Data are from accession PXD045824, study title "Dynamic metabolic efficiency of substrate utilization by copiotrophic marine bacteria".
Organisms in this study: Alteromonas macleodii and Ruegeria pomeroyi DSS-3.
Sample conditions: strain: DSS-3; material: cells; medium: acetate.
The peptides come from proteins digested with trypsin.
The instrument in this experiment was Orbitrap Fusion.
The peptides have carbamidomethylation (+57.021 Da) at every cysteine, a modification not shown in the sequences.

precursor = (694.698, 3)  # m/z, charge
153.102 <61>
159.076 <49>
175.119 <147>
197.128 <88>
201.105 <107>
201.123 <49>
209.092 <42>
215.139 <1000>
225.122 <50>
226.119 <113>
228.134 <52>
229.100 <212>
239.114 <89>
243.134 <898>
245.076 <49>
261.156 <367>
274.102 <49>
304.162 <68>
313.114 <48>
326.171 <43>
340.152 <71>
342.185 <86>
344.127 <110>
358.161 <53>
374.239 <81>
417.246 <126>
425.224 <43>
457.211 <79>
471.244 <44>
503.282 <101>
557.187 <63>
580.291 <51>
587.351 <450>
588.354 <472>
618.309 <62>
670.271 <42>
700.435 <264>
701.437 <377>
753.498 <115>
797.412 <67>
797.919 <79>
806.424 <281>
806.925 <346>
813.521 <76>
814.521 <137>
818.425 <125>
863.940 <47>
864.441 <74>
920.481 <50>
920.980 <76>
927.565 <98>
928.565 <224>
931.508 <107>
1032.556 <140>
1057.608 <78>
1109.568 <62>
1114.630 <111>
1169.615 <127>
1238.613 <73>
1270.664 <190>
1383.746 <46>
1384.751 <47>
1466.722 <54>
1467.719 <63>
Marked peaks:
201.105 → internal-PM-CO
201.123 → internal-LS
215.139 → a2
225.122 → b2-H2O
228.134 → internal-IN
229.100 → internal-PM
239.114 → internal-TH
243.134 → b2
245.076 → internal-DE
261.156 → y2
326.171 → internal-IDP
340.152 → internal-EID-H2O
342.185 → internal-PMI
344.127 → internal-DPM
358.161 → internal-EID
374.239 → y3
457.211 → internal-IDPM
471.244 → b4
503.282 → y4
580.291 → internal-PMITH
618.309 → y5
797.412 → y14-H2O^2
797.919 → y14-H2O^2 iso1
806.424 → y14^2
806.925 → y14^2 iso1
818.425 → y7
863.940 → y15^2
864.441 → y15^2 iso1
920.481 → y16^2
920.980 → y16^2 iso1
931.508 → y8
1032.556 → y9
1169.615 → y10
1270.664 → y11
1383.746 → y12
1384.751 → y12 iso1
Best match: IEIDPMITHTLSLDEINK
Match probability: 99%
Elemental formula: C91H152N22O31S
Theoretical neutral mass: 2081.0715 Da
Intensity explained: 60%
Backbone bonds with an ion: 13 of 17
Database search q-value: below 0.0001